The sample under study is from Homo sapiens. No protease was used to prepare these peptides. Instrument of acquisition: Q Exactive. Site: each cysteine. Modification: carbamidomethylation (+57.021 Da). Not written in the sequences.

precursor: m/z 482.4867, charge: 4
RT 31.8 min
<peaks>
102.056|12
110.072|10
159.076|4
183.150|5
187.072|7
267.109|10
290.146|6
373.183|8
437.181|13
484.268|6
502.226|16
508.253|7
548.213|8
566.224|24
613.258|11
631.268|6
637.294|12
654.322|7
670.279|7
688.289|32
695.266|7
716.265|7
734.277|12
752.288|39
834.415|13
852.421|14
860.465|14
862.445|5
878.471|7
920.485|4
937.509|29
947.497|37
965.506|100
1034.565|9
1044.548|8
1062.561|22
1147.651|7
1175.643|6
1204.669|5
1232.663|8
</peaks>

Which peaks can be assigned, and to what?
102.056 imm. E
110.072 imm. H
159.076 GE-CO internal
187.072 GE internal
267.109 b2
290.146 y2
373.183 y3-CH4SO
437.181 y3
502.226 y4-CH4SO
508.253 b4
548.213 y4-H2O
566.224 y4
631.268 y5-CH4SO
637.294 b5
688.289 y6-CH4SO
695.266 y5
734.277 y6-H2O
752.288 y6
860.465 b7-H2O
878.471 b7
937.509 a8
947.497 b8-H2O
965.506 b8
1034.565 a9
1044.548 b9-H2O
1062.561 b9
1147.651 a10
1175.643 b10
1204.669 a11
1232.663 b11

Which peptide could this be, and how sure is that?
HELQEKLSPLGEEM[+15.9949]RD - firm

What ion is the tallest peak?
That's b8 at m/z 965.506, in other words the first 8 residues (HELQEKLS), charge 1+.

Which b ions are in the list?
b2, b4, b5, b7, b8, b9, b10 and b11.